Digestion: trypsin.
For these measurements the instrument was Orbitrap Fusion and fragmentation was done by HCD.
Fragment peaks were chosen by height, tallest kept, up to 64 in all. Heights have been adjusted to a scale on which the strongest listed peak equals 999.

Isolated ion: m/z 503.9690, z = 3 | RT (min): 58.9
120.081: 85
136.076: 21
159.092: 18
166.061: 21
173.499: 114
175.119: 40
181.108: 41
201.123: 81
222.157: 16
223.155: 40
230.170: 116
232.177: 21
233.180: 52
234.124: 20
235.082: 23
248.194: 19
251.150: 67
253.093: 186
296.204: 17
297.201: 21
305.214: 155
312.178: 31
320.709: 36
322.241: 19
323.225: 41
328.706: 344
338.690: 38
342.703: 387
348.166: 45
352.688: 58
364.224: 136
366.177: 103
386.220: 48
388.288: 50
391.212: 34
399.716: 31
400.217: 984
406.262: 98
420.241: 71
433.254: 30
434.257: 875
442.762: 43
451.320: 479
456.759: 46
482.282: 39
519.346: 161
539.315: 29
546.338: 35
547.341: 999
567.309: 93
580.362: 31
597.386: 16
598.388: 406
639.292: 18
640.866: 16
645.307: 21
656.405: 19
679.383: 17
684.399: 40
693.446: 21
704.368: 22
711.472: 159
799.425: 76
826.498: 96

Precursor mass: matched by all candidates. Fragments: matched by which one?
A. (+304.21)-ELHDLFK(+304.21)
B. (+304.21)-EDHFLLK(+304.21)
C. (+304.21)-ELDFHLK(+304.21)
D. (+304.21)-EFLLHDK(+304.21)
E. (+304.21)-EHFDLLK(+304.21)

Pick A, (+304.21)-ELHDLFK(+304.21). Matches (b and y ions) = 12 for A, 2 for B, 4 for C, 2 for D and 2 for E.

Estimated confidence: 0.99
Peak annotations:
b2: 547.34
b4 2+: 400.22
b1: 434.26
y1: 451.32
y2: 598.39
b3 2+: 342.70
int(HD): 253.09
a2: 519.35
y3: 711.47
whole tag: 305.21
int(LHD): 366.18
a1: 406.26
y4: 826.50
immonium F: 120.08
b4: 799.43
int(LH): 251.15
b5 2+: 456.76
int(LH-CO): 223.16
b3: 684.40
y5 2+: 482.28
b4-H2O 2+: 391.21
a3: 656.41